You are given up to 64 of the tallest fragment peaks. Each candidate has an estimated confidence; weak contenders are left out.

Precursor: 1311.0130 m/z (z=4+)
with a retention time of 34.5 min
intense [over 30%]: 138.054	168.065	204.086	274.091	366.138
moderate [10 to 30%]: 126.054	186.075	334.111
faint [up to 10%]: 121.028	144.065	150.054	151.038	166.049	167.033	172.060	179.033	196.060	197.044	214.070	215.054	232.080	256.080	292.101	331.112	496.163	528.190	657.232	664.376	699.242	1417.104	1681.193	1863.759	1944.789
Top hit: not identified
Neutral mass: 5240.023 Da

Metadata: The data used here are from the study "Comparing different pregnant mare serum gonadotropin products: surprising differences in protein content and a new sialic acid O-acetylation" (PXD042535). The sample was sourced from Equus caballus. 50 µg of each product digested by modified FASP (3K MWCO filter, DTT reduction, iodoacetamide alkylation) with trypsin or GluC for 16 h, C18 ZipTip desalting; LC-MS/MS on Q Exactive. The sample: material: pregnant mare serum gonadotropin product; product: company B. Peptides were produced with trypsin as the protease. Measured on Q Exactive.